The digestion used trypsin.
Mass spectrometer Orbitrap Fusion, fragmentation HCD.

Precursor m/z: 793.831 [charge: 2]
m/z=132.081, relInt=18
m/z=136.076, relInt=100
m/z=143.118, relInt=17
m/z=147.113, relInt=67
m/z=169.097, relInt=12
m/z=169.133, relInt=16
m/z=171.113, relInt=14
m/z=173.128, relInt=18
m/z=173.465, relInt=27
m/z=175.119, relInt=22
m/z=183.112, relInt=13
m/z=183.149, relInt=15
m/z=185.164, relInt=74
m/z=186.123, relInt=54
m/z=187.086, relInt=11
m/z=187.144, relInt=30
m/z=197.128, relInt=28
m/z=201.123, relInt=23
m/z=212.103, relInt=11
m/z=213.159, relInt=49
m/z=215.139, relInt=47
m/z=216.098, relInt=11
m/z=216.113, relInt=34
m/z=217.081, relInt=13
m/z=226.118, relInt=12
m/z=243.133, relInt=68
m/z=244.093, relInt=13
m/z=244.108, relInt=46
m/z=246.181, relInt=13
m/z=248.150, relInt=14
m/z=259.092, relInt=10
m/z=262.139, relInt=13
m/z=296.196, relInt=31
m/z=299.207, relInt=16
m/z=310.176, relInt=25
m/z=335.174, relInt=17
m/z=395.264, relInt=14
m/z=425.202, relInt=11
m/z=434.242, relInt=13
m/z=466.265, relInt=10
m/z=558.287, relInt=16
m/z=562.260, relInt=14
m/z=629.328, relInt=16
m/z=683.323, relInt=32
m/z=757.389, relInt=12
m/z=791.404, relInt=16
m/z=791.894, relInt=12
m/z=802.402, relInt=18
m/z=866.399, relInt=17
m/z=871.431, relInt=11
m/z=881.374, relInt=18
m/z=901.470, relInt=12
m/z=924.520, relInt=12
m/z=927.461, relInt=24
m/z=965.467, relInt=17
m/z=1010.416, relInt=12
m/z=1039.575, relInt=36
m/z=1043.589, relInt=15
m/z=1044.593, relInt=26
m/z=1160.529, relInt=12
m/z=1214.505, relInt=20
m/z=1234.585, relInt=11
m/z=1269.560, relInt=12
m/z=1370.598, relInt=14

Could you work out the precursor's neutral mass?
Mass (neutral) 1585.647 Da, computed as (m/z − 1.00728) × 2.

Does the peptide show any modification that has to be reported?
Negative.

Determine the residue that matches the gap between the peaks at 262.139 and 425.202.
For a gap of 163.063, the match is tyrosine (Y), with residue mass 163.063.

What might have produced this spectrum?
GWEGFEFGDHYDK
Conf.: firm

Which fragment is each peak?
136.08: imm Y; 147.11: y1; 216.11: a2; 244.11: b2; 262.14: y2; 425.20: y3; 562.26: y4; 881.37: y7; 1010.42: y8; 1214.51: y10

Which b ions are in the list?
b2.

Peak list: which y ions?
y1, y2, y3, y4, y7, y8 and y10.

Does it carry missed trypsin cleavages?
The peptide contains none.

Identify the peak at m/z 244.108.
m/z 244.108 = b2; the first 2 residues (GW), charge 1+.